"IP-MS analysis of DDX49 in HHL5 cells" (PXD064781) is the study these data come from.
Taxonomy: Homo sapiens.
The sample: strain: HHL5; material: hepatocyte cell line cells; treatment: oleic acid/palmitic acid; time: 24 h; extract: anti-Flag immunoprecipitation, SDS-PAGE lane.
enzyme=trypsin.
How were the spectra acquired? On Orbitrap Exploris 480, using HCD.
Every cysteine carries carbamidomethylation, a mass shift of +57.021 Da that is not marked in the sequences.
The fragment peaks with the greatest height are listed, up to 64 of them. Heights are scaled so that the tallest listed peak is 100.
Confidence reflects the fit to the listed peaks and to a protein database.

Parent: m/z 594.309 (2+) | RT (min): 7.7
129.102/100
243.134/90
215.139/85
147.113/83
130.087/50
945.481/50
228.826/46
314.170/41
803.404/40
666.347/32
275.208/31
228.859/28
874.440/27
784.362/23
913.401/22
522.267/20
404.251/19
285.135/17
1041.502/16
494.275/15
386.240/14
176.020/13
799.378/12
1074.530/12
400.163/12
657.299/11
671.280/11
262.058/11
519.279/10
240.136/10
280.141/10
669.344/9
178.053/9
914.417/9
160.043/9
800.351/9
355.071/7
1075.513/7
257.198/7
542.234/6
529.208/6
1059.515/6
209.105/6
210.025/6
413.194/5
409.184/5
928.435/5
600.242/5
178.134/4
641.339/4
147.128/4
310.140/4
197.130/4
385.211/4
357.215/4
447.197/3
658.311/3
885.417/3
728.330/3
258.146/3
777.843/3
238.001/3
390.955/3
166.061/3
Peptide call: LEAAHFDEKK
Reliability: very high, 99%
Chemical formula: C53H82N14O17 | Monoisotopic mass: 1186.5982 Da | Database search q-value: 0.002 | Taxon: Homo sapiens | Observed mass: 1186.603 Da | Residues whose order the peaks leave open: none
Fragment matches:
129.102	y1-H2O
130.087	y1-NH3
147.113	y1
209.105	internal-AH
215.139	a2
240.136	internal-EK-H2O
243.134	b2
257.198	y2-H2O
258.146	internal-EK
275.208	y2
280.141	internal-AAH
285.135	internal-HF
314.170	b3
357.215	a4
385.211	b4
386.240	y3-H2O
400.163	internal-HFD
404.251	y3
409.184	internal-EAAH
494.275	a5
519.279	y4
522.267	b5
529.208	internal-HFDE
666.347	y5
784.362	b7
803.404	y6
874.440	y7
885.417	a8
913.401	b8
945.481	y8
1041.502	b9
1074.530	y9